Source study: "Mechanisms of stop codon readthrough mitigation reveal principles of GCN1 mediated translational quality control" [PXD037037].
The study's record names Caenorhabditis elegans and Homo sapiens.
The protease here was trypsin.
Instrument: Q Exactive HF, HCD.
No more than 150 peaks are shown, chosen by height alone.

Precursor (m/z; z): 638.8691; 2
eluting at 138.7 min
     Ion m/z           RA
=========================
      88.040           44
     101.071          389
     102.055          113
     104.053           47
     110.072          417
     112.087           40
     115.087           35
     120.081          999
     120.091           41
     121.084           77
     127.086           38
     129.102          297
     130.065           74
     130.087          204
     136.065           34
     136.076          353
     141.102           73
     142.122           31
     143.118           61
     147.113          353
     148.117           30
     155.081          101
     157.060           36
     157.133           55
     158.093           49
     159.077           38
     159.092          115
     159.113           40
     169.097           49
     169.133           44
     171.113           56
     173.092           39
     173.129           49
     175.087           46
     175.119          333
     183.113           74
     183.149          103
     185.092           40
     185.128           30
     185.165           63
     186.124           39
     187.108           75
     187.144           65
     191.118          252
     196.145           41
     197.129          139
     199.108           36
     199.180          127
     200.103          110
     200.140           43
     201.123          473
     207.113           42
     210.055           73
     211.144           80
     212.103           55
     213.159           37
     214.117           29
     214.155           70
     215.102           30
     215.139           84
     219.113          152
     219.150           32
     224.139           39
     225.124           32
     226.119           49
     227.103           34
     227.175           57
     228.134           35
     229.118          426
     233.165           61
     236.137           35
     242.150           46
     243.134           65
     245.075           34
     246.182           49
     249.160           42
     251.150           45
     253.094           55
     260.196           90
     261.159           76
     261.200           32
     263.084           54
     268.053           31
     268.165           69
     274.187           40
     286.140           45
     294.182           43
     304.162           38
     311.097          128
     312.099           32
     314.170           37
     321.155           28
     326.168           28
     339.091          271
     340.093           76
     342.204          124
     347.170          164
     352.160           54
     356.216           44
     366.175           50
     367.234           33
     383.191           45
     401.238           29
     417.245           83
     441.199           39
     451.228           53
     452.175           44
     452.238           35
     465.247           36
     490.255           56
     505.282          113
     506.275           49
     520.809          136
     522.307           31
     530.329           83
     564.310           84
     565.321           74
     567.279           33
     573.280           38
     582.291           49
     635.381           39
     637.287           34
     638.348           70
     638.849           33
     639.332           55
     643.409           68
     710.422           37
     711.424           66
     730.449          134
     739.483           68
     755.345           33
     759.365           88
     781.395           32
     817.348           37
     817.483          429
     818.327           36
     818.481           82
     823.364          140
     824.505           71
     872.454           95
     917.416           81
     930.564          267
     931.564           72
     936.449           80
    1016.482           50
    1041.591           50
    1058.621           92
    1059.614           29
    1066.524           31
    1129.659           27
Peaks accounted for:
101.07,Imm-Q
102.06,Imm-E
112.09,Imm-R-NH3
120.08,Imm-F
121.08,Imm-F isotope
158.09,y1-NH3+
175.12,y1+
191.12,a2+
219.11,b2+
304.16,y2+
347.17,b3+
356.22,int ILE
401.24,int LSSL
417.25,y3+
520.81,y9-H2O++
530.33,y4+
643.41,y5+
730.45,y6+
817.48,y7+
818.48,y7+ isotope
930.56,y8+
931.56,y8+ isotope
1041.59,y9-NH3+
1058.62,y9+
1129.66,y10+
Top hit: FAQLSSLILER
Conf.: 99%
Formula: C58H97N15O17; Calculated mass: 1275.7187 Da; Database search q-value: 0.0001; Stretches of unproven order: none
Probably mixed in: DLLLWM[+15.9949]DEVK [z=2] - y1+ 147.11, b2+ 229.12, y2+ 246.18, b3+ 342.20, y4+ 490.26, y5+ 637.29, y6+ 823.36, y7+ 936.45